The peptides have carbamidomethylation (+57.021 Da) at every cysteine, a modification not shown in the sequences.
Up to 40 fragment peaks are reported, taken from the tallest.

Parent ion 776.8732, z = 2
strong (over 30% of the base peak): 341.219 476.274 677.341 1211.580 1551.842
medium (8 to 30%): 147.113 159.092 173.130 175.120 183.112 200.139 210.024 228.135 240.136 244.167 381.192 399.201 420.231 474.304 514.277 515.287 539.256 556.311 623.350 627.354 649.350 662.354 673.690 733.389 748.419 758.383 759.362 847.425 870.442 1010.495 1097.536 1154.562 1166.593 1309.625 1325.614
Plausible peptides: {"LNNGGSYNAWSVE(me)K": 0.85}
Mods: methylation on E13
Formula: C68H101N19O23
Intensity explained: 40%
Bond coverage: 10 of 13
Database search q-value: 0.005
Taxon: Homo sapiens
Fragment ions:
y11	1211.580
y4	476.274
y7	847.425
W immonium	159.092
y5	662.354
b2	228.135
y6	733.389
y8	1010.495
y1	147.113
y9	1097.536
y12	1325.614
y10	1154.562
b4	399.201
b4-H2O	381.192
a2	200.139

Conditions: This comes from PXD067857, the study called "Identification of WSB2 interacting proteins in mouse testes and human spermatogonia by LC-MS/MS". Species in the dataset: Homo sapiens and Mus musculus. Sample conditions: material: spermatogonia cell line lysate; treatment: anti-WSB2 pull-down. Enzymatic digestion was performed using trypsin. Source instrument: Orbitrap Fusion Lumos. Peaks come from MaxQuant's processed lists, in which most multiply charged fragments are given as 1+.